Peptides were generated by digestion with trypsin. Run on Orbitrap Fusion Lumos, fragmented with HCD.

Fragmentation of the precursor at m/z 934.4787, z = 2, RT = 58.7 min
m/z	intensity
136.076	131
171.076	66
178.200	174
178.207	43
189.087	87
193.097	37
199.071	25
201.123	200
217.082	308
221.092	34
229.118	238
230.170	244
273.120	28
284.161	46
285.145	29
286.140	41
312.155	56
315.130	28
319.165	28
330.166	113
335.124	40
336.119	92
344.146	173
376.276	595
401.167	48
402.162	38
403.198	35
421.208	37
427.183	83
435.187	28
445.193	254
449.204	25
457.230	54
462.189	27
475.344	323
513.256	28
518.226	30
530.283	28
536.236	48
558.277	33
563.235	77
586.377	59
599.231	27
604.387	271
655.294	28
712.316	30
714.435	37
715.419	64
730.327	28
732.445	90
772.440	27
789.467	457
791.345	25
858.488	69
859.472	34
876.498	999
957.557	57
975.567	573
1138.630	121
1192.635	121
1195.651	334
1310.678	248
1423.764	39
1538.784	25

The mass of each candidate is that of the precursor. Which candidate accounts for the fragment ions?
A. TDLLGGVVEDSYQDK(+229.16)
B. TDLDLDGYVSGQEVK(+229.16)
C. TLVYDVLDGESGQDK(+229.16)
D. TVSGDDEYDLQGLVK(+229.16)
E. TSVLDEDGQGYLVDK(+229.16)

B, i.e. TDLDLDGYVSGQEVK(+229.16).

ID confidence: secure
Ion assignments: 136.076: Y immonium; 189.087: a2; 193.097: int(GY-28); 199.071: b2-18; 201.123: int(DL-28); 217.082: b2; 221.092: int(GY); 229.118: int(DL); 230.170: whole tag; 273.120: int(SGQ); 286.140: int(LDG); 312.155: b3-18; 315.130: int(GQE); 330.166: b3; 336.119: int(DGY); 344.146: int(DLD); 376.276: y1; 401.167: int(DLDG); 402.162: int(SGQE); 427.183: b4-18; 435.187: int(DGYV); 445.193: b4; 449.204: int(LDGY); 457.230: int(DLDL); 475.344: y2; 530.283: a5; 558.277: b5; 586.377: y3-18; 604.387: y3; 655.294: b6-18; 712.316: b7-18; 714.435: y4-18; 715.419: y4-17; 730.327: b7; 732.445: y4; 772.440: y5-17; 789.467: y5; 858.488: y6-18; 859.472: y6-17; 876.498: y6; 957.557: y7-18; 975.567: y7; 1138.630: y8; 1195.651: y9; 1310.678: y10; 1423.764: y11; 1538.784: y12